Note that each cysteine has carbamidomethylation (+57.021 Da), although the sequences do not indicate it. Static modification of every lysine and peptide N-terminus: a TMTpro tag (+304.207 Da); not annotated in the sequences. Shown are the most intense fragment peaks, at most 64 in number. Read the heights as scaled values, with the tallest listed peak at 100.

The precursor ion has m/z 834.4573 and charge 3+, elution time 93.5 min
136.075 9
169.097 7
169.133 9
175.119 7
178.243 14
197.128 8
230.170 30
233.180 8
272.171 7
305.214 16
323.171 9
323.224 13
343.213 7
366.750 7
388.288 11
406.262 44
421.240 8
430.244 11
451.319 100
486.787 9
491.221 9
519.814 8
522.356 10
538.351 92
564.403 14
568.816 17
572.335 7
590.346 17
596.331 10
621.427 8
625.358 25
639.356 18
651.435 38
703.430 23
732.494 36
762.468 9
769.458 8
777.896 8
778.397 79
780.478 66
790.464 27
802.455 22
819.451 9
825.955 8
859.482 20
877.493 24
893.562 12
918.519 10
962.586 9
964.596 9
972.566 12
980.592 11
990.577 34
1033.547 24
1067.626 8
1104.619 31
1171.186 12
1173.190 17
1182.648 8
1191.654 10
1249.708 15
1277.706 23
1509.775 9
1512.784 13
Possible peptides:
#1 TPSLSSLNSQDSSIEISK (prob. 0.99)
Theoretical neutral mass: 2500.3518 Da
Mass error: -0.7 ppm
Share of listed intensity explained: 51%
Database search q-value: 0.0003
Taxon: Homo sapiens
Precursor neutral mass: 2500.350 Da
Order taken from the database: P2-S3
Fragment assignments:
ion	m/z
whole tag	305.214
b1	406.262
y1	451.319
y2	538.351
b3-H2O	572.335
b3	590.346
y3	651.435
b4	703.430
y4-H2O	762.468
y4	780.478
b5	790.464
b6-H2O	859.482
b6	877.493
y5	893.562
y6-H2O	962.586
b7-H2O	972.566
y6	980.592
b7	990.577
y7	1067.626
b8	1104.619
y8	1182.648
b9	1191.654

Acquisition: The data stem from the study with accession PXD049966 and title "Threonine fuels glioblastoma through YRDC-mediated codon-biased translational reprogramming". The sample derives from Homo sapiens. Digestion was done with trypsin. The measurements used Orbitrap Fusion Lumos as the mass spectrometer and HCD for fragmentation.